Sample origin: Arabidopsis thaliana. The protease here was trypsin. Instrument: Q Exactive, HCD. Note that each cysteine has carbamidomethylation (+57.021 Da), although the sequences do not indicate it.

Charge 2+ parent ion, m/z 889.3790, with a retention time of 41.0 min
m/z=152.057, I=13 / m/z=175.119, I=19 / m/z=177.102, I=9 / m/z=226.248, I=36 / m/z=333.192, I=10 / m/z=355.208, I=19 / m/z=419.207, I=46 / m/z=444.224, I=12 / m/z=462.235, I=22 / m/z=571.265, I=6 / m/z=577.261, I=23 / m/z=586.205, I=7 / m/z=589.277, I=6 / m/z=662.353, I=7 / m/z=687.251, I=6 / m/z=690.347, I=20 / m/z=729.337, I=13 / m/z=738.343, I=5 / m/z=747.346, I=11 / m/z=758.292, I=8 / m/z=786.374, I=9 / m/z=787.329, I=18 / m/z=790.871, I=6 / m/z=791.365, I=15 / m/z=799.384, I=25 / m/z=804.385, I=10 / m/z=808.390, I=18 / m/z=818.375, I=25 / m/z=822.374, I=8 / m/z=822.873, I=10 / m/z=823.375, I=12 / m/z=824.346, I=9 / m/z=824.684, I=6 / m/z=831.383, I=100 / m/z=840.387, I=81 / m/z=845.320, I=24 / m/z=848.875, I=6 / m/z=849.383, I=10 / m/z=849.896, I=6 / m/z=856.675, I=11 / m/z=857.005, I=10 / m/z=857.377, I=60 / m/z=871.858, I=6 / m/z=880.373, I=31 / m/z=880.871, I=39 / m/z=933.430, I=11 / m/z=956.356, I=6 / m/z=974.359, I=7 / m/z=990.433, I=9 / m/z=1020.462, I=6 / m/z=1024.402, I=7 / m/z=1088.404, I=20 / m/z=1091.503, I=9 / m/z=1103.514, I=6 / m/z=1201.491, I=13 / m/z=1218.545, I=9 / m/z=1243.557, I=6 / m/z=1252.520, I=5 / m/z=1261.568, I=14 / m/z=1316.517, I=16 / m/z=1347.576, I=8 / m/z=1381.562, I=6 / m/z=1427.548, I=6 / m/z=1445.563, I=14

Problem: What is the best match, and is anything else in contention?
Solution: GFKEDLNESATS[Phospho]PM[Oxidation]R (prob. 99%)

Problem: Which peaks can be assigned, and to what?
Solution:
175.119,y1
177.102,a2
333.192,b3
355.208,y3-64
419.207,y3
444.224,b4-18
462.235,b4
577.261,b5
586.205,y4
589.277,y5-98
662.353,a6
687.251,y5
690.347,b6
738.343,y13-98^2
747.346,y7-98
758.292,y6
786.374,b7-18
787.329,y13^2
804.385,b7
840.387,prec-98^2
845.320,y7
857.377,prec-64^2
880.373,prec-18^2
880.871,prec-17^2
933.430,b8
956.356,y8-18
974.359,y8
990.433,y9-98
1020.462,b9
1024.402,y9-64
1088.404,y9
1091.503,b10
1103.514,y10-98
1201.491,y10
1218.545,y11-98
1252.520,y11-64
1261.568,b12-98
1316.517,y11
1347.576,y12-98
1381.562,y12-64
1427.548,y12-18
1445.563,y12